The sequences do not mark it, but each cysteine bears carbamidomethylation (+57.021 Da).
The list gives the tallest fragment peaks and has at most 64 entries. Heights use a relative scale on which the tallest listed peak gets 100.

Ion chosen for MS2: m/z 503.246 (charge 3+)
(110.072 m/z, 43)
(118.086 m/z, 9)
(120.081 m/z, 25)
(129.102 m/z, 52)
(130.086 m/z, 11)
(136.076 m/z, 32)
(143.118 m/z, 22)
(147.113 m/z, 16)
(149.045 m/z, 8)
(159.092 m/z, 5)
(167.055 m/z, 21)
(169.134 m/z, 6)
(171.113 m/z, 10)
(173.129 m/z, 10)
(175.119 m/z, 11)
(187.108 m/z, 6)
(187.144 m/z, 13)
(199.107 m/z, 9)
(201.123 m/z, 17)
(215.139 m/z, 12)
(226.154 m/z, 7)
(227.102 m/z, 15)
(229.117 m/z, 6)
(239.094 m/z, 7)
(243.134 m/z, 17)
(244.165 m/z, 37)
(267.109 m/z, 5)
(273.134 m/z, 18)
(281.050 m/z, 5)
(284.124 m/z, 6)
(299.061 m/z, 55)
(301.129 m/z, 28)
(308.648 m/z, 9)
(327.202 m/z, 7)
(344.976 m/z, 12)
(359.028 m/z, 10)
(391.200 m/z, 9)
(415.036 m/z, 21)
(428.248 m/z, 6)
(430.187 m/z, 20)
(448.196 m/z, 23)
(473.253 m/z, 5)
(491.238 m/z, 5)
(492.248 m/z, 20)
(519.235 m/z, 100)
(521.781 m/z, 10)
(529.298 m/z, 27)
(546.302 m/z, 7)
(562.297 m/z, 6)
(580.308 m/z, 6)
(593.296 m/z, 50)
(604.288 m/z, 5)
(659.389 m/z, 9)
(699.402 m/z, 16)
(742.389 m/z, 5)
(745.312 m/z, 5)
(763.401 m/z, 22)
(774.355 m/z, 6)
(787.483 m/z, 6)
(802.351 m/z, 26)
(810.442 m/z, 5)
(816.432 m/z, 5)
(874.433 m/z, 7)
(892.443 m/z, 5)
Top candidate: HYFAPEGLTTM[Oxidation]PK
Chance of being right: 99%
Modifications: oxidation on M11
Formula: C69H102N16O20S
Explained intensity: 70%
Cleavages seen: 11 of 12
Source protein: Inter-alpha-trypsin inhibitor heavy chain H4 (ITIH4, Q14624)
Peaks accounted for:
- 110.072: H immonium
- 120.081: F immonium
- 129.102: y1-H2O
- 130.086: y1-NH3
- 136.076: Y immonium
- 143.118: int. GL-CO
- 147.113: y1
- 171.113: int. GL
- 187.144: int. LT-CO
- 199.107: int. PE-CO
- 215.139: int. LT
- 226.154: y2-H2O
- 227.102: int. PE
- 244.165: y2
- 273.134: a2
- 284.124: int. PEG
- 301.129: b2
- 308.648: b5²⁺
- 327.202: y3-CH4SO
- 391.200: y3
- 428.248: y4-CH4SO
- 430.187: b3-H2O
- 448.196: b3
- 491.238: a4
- 492.248: y4
- 519.235: b4
- 529.298: y5-CH4SO
- 593.296: y5
- 699.402: y7-CH4SO
- 763.401: y7
- 774.355: a7
- 802.351: b7
- 874.433: y8-H2O
- 892.443: y8

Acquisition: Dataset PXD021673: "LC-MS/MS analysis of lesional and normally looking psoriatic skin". This sample is of Homo sapiens origin. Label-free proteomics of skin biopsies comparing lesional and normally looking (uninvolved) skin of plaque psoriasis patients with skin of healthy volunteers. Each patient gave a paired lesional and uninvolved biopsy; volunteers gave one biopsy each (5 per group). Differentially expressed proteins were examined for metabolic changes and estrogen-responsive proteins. Sample details: material: healthy skin; clinical group: healthy volunteer. Protease: trypsin. Acquisition: HCD on Q Exactive.